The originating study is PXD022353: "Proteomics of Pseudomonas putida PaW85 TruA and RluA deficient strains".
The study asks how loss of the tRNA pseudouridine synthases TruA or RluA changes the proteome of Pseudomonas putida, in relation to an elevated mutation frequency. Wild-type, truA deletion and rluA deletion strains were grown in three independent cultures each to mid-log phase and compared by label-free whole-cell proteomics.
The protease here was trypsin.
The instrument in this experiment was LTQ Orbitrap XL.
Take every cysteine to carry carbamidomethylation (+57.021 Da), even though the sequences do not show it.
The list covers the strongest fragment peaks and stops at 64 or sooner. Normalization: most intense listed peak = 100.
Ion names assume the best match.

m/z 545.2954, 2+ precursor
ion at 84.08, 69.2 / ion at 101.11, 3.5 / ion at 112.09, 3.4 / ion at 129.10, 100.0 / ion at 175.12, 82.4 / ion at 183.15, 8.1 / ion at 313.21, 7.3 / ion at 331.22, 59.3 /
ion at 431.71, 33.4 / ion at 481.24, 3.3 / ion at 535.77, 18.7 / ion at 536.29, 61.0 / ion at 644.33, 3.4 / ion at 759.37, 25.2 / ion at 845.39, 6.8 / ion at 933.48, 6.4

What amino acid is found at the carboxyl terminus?
Arginine, R.

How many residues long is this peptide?
Length: 9 residues.

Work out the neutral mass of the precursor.
Subtract 1.00728 from the m/z and multiply the result by 2: 1088.576 Da.

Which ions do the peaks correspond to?
immonium K-NH3 at 84.08, a1 at 101.11, immonium R-NH3 at 112.09, y1 at 175.12, y2-H2O at 313.21, y2 at 331.22, y7 2+ at 431.71, y8 2+ at 481.24, parent-H2O 2+ at 536.29, b6 at 644.33, b7 at 759.37, y7-NH3 at 845.39

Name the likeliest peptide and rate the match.
KVAMVDDRR
ID confidence: almost certain

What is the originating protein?
Soluble pyridine nucleotide transhydrogenase (sthA, Q88KY8), residues 30 to 38.